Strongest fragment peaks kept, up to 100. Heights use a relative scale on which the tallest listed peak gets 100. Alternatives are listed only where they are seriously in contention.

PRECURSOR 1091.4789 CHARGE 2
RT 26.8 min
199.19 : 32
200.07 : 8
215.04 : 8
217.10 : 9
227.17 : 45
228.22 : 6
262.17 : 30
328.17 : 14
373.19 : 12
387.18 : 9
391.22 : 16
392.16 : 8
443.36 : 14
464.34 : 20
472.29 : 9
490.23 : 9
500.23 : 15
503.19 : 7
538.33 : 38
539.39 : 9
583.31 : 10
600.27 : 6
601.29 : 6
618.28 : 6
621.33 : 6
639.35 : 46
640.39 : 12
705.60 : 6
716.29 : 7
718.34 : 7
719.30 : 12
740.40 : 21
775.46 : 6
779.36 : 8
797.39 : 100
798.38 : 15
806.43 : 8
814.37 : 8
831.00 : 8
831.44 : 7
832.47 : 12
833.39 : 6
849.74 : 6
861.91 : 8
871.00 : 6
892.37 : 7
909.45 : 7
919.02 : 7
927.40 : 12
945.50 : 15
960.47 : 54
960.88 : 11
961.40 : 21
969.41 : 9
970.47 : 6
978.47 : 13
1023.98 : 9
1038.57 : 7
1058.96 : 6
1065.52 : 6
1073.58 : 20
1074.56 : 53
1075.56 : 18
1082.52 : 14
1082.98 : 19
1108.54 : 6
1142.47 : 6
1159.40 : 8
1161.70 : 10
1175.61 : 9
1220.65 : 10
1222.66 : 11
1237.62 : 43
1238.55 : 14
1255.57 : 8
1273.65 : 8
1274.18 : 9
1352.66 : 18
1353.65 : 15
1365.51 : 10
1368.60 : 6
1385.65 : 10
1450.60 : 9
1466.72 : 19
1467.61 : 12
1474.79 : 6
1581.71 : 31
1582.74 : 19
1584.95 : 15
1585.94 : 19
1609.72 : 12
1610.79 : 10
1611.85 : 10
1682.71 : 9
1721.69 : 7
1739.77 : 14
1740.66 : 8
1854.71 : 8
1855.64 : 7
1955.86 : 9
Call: LLTDGTDNDYNYGTTFEDK (prob. 0.99)
Modifications: none; Chemical formula: C94H136N22O38; Calculated monoisotopic mass: 2180.9386 Da; Mass error: +2.1 ppm; Share of listed intensity explained: 66%; Bonds covered: 16 of 18; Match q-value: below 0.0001; From protein: histidine kinase (Nmar_0249, A9A317); Position in protein: 90-108; Organism: Nitrosopumilus maritimus; Neutral mass: 2180.943 Da; Residues the ladder does not order: D18-K19
Fragment annotation:
- y2, 262.17
- y3, 391.22
- y4, 538.33
- y5, 639.35
- y6, 740.40
- y7, 797.39
- y8, 960.47
- y9, 1074.56
- y10, 1237.62
- y11, 1352.66
- y12, 1466.72
- y13, 1581.71
- y14, 1682.71
- y15, 1739.77
- y16, 1854.71
- y17, 1955.86
- y17^2, 978.47
- b2, 227.17
- b3, 328.17
- b4, 443.36
- b5, 500.23
- b6, 601.29
- b7, 716.29
- b9, 945.50
- b10, 1108.54
- b11, 1222.66
- b12, 1385.65
- y3-H2O, 373.19
- y5-H2O, 621.33
- y7-H2O, 779.36
- y10-NH3, 1220.65
- y15-H2O, 1721.69
- y16-H2O^2, 919.02
- b6-H2O, 583.31
- b9-H2O, 927.40
- b12-NH3, 1368.60
- a2, 199.19
- a5, 472.29
- precursor-H2O^2, 1082.52
- y4 M+1, 539.39
- y5 M+1, 640.39
- y7 M+1, 798.38
- y9 M+1, 1075.56
- y10 M+1, 1238.55
- y11 M+1, 1353.65
- y12 M+1, 1467.61
- y13 M+1, 1582.74
- y15 M+1, 1740.66
- y16 M+1, 1855.64

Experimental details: The biological material was derived from Nitrosopumilus maritimus SCM1. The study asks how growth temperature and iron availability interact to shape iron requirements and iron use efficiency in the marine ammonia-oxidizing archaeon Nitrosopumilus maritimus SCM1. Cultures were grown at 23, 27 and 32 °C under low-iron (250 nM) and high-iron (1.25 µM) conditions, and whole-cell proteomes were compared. Sample details: strain: SCM1; material: whole cells; medium: trace metal clean medium with 1 mM ammonia. Protein digestion was performed with trypsin. Source instrument: Orbitrap Fusion. Expect fragment mass errors of up to 0.5 m/z.